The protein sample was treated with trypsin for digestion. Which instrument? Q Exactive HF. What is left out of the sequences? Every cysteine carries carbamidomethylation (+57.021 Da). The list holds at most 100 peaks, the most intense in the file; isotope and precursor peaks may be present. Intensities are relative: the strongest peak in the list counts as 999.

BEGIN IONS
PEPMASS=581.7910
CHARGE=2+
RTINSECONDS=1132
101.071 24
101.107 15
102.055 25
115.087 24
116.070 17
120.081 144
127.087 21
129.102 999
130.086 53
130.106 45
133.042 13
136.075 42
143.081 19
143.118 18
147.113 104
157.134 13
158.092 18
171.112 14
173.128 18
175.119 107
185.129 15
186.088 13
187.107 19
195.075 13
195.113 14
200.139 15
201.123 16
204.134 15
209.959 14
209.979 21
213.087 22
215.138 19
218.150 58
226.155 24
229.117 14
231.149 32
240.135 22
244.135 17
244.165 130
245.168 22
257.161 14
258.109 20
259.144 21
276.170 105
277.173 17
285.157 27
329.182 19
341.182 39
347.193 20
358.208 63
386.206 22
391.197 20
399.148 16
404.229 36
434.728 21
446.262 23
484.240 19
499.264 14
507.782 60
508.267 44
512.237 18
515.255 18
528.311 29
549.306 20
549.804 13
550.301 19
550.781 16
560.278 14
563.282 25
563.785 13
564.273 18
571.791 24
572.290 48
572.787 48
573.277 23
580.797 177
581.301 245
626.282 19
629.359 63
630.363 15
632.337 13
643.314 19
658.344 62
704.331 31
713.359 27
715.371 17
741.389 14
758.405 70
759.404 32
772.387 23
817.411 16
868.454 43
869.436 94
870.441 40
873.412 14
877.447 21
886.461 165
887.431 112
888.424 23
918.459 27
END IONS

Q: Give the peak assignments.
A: 147.113 = y1 +K, 218.150 = y2 +A, 347.193 = y3 +Q(deam), 446.262 = y4 +V, 658.344 = y6 +PD, 772.387 = y7 +N, 276.170 = b2 +FK, 391.197 = b3 +D, 129.102 = y1-H2O, 130.086 = y1-NH3, 200.139 = y2-H2O, 201.123 = y2-NH3, 329.182 = y3-H2O, 259.144 = b2-NH3, 572.787 = precursor-H2O++, 573.277 = precursor-NH3++, 101.107 = Imm-K, 120.081 = Imm-F, 130.106 = y1-H2O 13C, 277.173 = b2 13C

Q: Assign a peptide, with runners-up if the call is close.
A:
  FKDNPDVQ(deam)AK | 0.99